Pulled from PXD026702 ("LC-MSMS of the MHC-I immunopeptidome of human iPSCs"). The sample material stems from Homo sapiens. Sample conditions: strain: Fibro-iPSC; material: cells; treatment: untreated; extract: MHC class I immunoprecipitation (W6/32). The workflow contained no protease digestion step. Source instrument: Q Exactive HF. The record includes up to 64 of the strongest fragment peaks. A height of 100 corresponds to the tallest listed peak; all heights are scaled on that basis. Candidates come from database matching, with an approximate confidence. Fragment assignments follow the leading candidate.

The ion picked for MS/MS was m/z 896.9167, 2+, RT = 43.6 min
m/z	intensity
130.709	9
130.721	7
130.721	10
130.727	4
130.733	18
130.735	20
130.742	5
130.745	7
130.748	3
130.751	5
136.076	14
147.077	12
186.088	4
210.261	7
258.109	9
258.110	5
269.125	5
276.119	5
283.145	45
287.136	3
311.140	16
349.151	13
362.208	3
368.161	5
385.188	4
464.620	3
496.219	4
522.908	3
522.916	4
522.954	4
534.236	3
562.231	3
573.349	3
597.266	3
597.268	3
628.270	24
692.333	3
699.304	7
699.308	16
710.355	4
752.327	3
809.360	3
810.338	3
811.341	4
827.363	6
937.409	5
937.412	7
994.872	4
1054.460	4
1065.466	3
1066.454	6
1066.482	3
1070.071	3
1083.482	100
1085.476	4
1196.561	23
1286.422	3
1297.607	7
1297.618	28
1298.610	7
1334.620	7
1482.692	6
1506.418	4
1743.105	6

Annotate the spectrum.
147.08  y1
276.12  y2
628.27  y5
699.30  y6
827.36  y7
1083.48  y10
1196.56  y11
1297.62  y12
1482.69  y14
311.14  b2
368.16  b3
496.22  b4
597.27  b5
710.36  b6
258.11  y2-H2O
809.36  y7-H2O
810.34  y7-NH3
1065.47  y10-H2O
1066.45  y10-NH3
692.33  b6-H2O
283.15  a2
186.09  internal GQ
269.13  internal GQT-H2O
287.14  internal GQT
349.15  internal YGQ
136.08  imm. Y
1298.61  y12+i

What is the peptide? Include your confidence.
FYGQTLGQAQAHSQEQ
Confidence: 99%

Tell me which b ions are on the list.
b2, b3, b4, b5 and b6.

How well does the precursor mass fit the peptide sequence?
With a calculated m/z of 896.9161, the error comes to +0.7 ppm.

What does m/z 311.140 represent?
m/z 311.140 is labelled b2, which refers to the first 2 residues (FY), charge 1+.

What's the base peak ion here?
The signal at m/z 1083.482 is annotated y10: the last 10 residues (GQAQAHSQEQ), charge 1+.